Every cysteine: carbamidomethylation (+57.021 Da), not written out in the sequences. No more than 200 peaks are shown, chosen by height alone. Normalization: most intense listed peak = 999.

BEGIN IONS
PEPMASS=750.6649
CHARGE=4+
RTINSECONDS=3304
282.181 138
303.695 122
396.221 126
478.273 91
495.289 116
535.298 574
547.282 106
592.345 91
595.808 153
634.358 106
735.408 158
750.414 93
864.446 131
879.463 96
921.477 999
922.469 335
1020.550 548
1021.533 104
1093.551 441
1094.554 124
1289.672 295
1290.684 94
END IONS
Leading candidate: KHNAEVTVVDPVPVPLANVVGETVGGVFR
Confidence in the match: highly likely, 90%
Calculated monoisotopic mass: 2998.6240 Da
Precursor mass error: +2.2 ppm
Matched intensity: 87%
Backbone bonds with an ion: 11 of 28
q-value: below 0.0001
Source protein: Ferredoxin reductase (RAM_09290, A0A9R0U778)
Order not fixed by the main ion series: K1-V8, V9-D10, P13-V19, G26-R29
Identified fragments: 478.273 -> y4+; 535.298 -> y5+ +G; 634.358 -> y6+ +V; 735.408 -> y7+ +T; 864.446 -> y8+ +E; 921.477 -> y9+ +G; 1020.550 -> y10+ +V; 879.463 -> b8+; 1093.551 -> b10+ +VD; 547.282 -> b10++; 595.808 -> b11++ +P; 1289.672 -> b12+ +V; 282.181 -> internal PLA; 396.221 -> internal PLAN; 495.289 -> internal PLANV; 592.345 -> internal PVPLAN; 1094.554 -> b10+ iso1; 1290.684 -> b12+ iso1

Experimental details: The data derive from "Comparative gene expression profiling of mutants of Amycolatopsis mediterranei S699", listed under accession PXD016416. Sampled organism(s): Amycolatopsis mediterranei S699. Recorded for this sample: material: cells. The peptides result from digestion with trypsin. Spectrometer: Q Exactive.